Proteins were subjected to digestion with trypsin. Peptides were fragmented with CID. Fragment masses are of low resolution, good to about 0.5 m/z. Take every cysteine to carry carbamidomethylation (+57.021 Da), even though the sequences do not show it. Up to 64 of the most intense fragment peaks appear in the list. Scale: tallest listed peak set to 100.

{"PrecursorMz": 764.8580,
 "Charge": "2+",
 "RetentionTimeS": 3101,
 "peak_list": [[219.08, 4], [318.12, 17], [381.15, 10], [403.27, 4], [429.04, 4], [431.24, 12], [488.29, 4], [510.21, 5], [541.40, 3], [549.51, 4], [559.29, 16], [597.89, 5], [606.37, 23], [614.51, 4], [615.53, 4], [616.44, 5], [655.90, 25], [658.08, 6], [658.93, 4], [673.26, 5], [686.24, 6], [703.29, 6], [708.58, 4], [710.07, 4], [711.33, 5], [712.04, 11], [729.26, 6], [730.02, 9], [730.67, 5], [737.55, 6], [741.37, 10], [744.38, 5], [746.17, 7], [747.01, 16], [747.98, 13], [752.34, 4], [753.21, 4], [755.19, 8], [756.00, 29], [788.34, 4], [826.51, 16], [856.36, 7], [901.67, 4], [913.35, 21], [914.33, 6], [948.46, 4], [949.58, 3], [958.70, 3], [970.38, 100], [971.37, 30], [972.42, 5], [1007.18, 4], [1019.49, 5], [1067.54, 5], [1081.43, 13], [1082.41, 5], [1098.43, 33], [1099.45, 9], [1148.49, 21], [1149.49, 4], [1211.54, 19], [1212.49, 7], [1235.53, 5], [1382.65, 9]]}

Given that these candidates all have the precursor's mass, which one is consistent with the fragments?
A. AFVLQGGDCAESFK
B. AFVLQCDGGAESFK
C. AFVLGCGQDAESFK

AFVLQGGDCAESFK, listed as A.

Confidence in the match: 99%
Annotation: 381.15 is y3, 510.21 is y4, 741.37 is y6, 856.36 is y7, 913.35 is y8, 970.38 is y9, 1098.43 is y10, 1211.54 is y11, 606.37 is y11++, 655.90 is y12++, 219.08 is b2, 318.12 is b3, 431.24 is b4, 559.29 is b5, 616.44 is b6, 673.26 is b7, 788.34 is b8, 948.46 is b9, 1019.49 is b10, 1148.49 is b11, 1235.53 is b12, 1382.65 is b13, 1081.43 is y10-NH3, 403.27 is a4, 756.00 is prec-H2O++, 914.33 is y8 13C, 971.37 is y9 13C, 1082.41 is y10-NH3 13C, 1099.45 is y10 13C, 1149.49 is b11 13C, 1212.49 is y11 13C